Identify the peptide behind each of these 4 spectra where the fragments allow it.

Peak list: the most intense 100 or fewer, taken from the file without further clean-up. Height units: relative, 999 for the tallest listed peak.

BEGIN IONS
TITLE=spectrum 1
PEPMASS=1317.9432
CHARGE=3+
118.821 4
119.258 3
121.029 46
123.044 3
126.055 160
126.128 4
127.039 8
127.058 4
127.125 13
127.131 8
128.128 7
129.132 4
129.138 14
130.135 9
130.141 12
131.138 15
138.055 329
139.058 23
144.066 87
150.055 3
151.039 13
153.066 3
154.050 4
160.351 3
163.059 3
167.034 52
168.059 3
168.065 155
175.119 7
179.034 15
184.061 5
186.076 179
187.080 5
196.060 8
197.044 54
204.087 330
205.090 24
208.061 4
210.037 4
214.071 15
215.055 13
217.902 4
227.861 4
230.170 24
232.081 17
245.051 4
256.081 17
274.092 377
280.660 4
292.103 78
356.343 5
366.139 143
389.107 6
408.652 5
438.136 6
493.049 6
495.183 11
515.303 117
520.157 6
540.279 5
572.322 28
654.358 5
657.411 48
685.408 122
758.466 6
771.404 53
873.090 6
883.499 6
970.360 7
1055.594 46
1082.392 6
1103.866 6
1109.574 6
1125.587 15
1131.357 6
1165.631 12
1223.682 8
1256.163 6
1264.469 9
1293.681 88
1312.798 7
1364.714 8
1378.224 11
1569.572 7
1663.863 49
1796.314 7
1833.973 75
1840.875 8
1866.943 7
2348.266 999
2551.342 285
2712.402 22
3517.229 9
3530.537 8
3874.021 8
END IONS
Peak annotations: no ion series assigned
What it could be: unassigned

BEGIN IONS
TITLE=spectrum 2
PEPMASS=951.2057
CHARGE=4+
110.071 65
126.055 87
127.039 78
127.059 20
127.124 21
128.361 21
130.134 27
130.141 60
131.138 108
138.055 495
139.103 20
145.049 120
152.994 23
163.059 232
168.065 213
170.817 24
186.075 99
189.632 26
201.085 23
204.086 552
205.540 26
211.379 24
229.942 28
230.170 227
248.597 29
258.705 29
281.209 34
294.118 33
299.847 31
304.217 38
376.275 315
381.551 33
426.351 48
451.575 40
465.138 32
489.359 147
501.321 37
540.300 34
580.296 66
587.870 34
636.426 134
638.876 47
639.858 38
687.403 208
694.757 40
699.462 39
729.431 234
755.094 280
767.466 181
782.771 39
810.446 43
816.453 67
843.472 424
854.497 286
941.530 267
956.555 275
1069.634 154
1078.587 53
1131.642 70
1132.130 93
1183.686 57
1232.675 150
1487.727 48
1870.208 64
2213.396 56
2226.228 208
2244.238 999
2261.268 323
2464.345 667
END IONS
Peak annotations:
y1 +K(+229.16)	376.275
y2 +L	489.359
y3 +F	636.426
y4 +M	767.466
y5 +S	854.497
y6 +S	941.530
y7 +H	1078.587
b3 +(+229.16)-LSA	501.321
b5 +LD	729.431
b6 +N	843.472
b7 +L	956.555
b8 +L	1069.634
b9 +N	1183.686
HexNAc fragment oxonium	138.055
HexNAc-2H2O oxonium	168.065
HexNAc-H2O oxonium	186.075
HexNAc oxonium	204.086
Y1++	1232.675
Y0	2261.268
Y1	2464.345
imm. H	110.071
whole tag	230.170
reporter	127.124
reporter	130.134
reporter	130.141
reporter	131.138
What it could be:
1. (+229.16)-LSALDNLLN(+1540.53)HSSMFLK(+229.16) (confidence 0.90)

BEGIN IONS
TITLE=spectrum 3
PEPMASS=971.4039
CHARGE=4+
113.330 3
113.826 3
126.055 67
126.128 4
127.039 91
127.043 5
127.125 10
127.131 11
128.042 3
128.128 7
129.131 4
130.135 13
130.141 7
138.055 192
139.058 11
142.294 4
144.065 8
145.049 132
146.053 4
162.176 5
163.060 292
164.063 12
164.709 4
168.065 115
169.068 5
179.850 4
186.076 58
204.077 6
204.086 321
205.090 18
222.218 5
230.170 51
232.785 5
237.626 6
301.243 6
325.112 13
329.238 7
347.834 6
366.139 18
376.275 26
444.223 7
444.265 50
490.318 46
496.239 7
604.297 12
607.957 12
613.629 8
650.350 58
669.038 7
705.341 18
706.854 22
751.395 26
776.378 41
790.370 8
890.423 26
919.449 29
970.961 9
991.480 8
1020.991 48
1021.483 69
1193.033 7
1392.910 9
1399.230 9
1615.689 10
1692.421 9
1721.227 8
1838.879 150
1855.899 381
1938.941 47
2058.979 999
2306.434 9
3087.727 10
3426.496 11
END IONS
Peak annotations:
y1 +K(+229.16)	376.275
y2 +N	490.318
y3 +C(+57.02)	650.350
y4 +T	751.395
b2 +(+229.16)-VD	444.265
b3 +C(+57.02)	604.297
b4 +T	705.341
b5 +A	776.378
b6 +N	890.423
HexNAc fragment oxonium	138.055
HexNAc-2H2O oxonium	168.065
HexNAc-H2O oxonium	186.076
HexNAc oxonium	204.086
HexHexNAc oxonium	366.139
Y0	1855.899
Y1	2058.979
whole tag	230.170
reporter	126.128
reporter	127.125
reporter	127.131
reporter	128.128
reporter	129.131
reporter	130.135
reporter	130.141
HexNAc fragment oxonium M+1	139.058
HexNAc-2H2O oxonium M+1	169.068
HexNAc oxonium M+1	205.090
What it could be:
1. (+229.16)-VDC(+57.02)TANTN(+2026.69)TC(+57.02)NK(+229.16) (confidence 0.90)

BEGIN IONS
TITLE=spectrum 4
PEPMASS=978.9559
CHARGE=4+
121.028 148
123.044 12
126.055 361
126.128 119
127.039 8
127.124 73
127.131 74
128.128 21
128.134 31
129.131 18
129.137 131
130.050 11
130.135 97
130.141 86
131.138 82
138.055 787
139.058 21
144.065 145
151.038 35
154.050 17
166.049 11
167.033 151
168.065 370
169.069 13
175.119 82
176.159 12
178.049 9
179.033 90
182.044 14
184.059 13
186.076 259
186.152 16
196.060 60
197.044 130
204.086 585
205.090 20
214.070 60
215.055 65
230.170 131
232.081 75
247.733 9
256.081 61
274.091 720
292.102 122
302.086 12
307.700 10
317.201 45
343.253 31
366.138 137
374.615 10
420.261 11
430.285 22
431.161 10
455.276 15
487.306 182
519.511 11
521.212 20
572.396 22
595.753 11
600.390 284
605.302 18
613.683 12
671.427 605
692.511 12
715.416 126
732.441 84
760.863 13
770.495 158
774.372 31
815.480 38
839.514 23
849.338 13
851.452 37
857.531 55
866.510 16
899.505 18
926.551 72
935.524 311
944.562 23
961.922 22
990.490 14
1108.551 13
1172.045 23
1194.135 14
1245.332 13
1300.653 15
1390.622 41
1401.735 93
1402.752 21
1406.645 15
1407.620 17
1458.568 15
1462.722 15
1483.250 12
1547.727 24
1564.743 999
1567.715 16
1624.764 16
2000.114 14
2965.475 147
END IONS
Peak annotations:
y1 +R	175.119
y4 +AC(+57.02)D	521.212
y7 +TEK(+229.16)	1108.551
y8++ +T	605.302
y11 +PEE	1564.743
y14++ +END	961.922
b1 +(+229.16)-S	317.201
b2 +L	430.285
b3 +G	487.306
b4 +L	600.390
b5 +A	671.427
b6 +V	770.495
b7 +S	857.531
b8 +S	944.562
b12	1401.735
y6-NH3	990.490
y11-NH3	1547.727
b7-H2O	839.514
b8-H2O	926.551
a4	572.396
HexNAc fragment oxonium	138.055
HexNAc fragment oxonium	144.065
HexNAc-2H2O oxonium	168.065
HexNAc-H2O oxonium	186.076
HexNAc oxonium	204.086
NeuAc-H2O oxonium	274.091
NeuAc oxonium	292.102
HexHexNAc oxonium	366.138
Y0++	1483.250
Y0	2965.475
whole tag	230.170
reporter	126.128
reporter	127.124
reporter	127.131
reporter	128.128
reporter	128.134
reporter	129.131
reporter	129.137
reporter	130.135
reporter	130.141
reporter	131.138
HexNAc fragment oxonium M+1	139.058
HexNAc-2H2O oxonium M+1	169.069
HexNAc oxonium M+1	205.090
What it could be:
1. (+229.16)-SLGLAVSSVENDPEETTEK(+229.16)AC(+57.02)DR and O-linked sugar of composition HexNAc1Hex1NeuAc2 (+947.323 Da), position not fixed by the fragments (confidence 0.90)

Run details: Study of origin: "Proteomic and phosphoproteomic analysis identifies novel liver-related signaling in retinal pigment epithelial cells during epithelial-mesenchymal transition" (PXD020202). Organism of origin: Homo sapiens. The study examines early signaling and protein abundance changes during epithelial-mesenchymal transition of human induced pluripotent stem cell-derived retinal pigment epithelium monolayers. EMT was induced by enzymatic dissociation or by co-treatment with TGF-beta and TNF-alpha, and the proteome and phosphoproteome were measured at 1 hour and 12 hours. Ten samples were multiplexed with TMT 10-plex. The digest was prepared with trypsin. The mass spectrometer used for acquisition was Q Exactive. The peak lists were processed by MaxQuant, which moves fragments of known charge to their 1+ m/z.